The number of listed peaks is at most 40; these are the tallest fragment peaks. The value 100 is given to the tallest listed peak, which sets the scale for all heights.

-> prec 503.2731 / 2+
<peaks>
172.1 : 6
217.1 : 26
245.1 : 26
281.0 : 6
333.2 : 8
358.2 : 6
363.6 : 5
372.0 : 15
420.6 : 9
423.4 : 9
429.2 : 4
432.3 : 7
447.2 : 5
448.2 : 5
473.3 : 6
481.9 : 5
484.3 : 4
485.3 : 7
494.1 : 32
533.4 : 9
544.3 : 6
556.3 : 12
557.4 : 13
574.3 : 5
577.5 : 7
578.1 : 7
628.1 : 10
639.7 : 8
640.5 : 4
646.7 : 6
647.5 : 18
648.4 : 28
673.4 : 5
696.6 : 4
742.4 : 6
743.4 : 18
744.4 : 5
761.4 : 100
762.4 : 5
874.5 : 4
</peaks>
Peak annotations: y3 = 333.2; y4 = 432.3; y5 = 533.4; y6 = 648.4; y7 = 761.4; y8 = 874.5; b2 = 245.1; b3 = 358.2; b4 = 473.3; b5 = 574.3; b6 = 673.4; y7-H2O = 743.4; b5-H2O = 556.3; a2 = 217.1; precursor-H2O^2 = 494.1; y7 M+1 = 762.4
Assignment: MIIDTVTGR
Confidence in the match: 99%
Next best: n/a
Modified residues: none; Mass error: -0.8 ppm; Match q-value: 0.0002; Source protein: Transcriptional regulator, LacI family (CD630_07960, Q189Z4); Measured neutral mass: 1004.532 Da; Residues the ladder does not order: T7-R9

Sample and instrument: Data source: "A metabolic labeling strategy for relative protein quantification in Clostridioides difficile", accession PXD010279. Sample source (organism): Clostridioides difficile 630. Recorded for this sample: strain: 630Δerm; material: cells; extract: cytosolic protein fraction; medium: brain heart infusion (BHI) complex medium; time: late exponential phase; internal standard: 15N-labelled cells grown on 15N-CDCM. Digestion was done with trypsin. These are CID spectra acquired on LTQ Orbitrap Velos. Fragment masses are of low resolution, good to about 0.5 m/z.